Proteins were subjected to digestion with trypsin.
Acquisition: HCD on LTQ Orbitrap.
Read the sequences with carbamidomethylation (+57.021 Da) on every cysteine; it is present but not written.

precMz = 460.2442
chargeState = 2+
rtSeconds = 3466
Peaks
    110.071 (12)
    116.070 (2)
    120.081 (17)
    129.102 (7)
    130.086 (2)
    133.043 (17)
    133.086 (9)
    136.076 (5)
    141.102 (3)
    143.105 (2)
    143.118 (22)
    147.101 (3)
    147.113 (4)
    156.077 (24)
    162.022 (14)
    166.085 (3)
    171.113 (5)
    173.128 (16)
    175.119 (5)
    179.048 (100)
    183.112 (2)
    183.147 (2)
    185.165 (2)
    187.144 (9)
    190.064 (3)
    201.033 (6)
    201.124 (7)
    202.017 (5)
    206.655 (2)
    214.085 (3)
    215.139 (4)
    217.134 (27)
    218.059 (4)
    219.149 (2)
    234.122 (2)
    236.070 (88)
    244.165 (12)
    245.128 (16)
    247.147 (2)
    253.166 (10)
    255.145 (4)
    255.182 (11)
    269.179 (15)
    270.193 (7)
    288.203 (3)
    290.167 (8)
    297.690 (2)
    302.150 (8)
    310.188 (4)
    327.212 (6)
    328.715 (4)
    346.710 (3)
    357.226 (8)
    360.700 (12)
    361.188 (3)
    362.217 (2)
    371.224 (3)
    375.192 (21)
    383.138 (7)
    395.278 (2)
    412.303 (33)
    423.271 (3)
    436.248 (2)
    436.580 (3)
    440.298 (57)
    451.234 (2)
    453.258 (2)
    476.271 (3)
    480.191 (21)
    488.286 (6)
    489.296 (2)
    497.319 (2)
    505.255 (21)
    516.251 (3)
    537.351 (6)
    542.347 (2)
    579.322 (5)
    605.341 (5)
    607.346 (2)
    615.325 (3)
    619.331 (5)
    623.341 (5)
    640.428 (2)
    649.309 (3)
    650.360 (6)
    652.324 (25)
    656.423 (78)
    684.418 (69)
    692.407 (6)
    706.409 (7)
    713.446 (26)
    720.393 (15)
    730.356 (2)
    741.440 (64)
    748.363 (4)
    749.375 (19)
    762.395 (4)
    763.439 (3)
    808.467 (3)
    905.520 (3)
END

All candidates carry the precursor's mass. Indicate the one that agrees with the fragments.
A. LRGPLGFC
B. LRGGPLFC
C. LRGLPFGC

C
b and y ions matched: 9 for A, 6 for B and 12 for C.

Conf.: 99%
Fragment assignments: {"120.081": "imm(F)", "133.043": "imm(C(cam))", "143.118": "GL-CO internal", "171.113": "GL internal", "179.048": "y1", "217.134": "PF-CO internal", "218.059": "y2-H2O", "236.070": "y2", "245.128": "PF internal", "253.166": "b2-NH3", "269.179": "b5(2+)", "270.193": "b2", "302.150": "PFG internal", "310.188": "b3-NH3", "327.212": "b3", "362.217": "b7-H2O(2+)", "371.224": "b7(2+)", "383.138": "y3", "412.303": "a4", "423.271": "b4-NH3", "440.298": "b4", "451.234": "precursor-H2O(2+)", "480.191": "y4", "537.351": "b5", "656.423": "a6", "684.418": "b6", "713.446": "a7", "741.440": "b7"}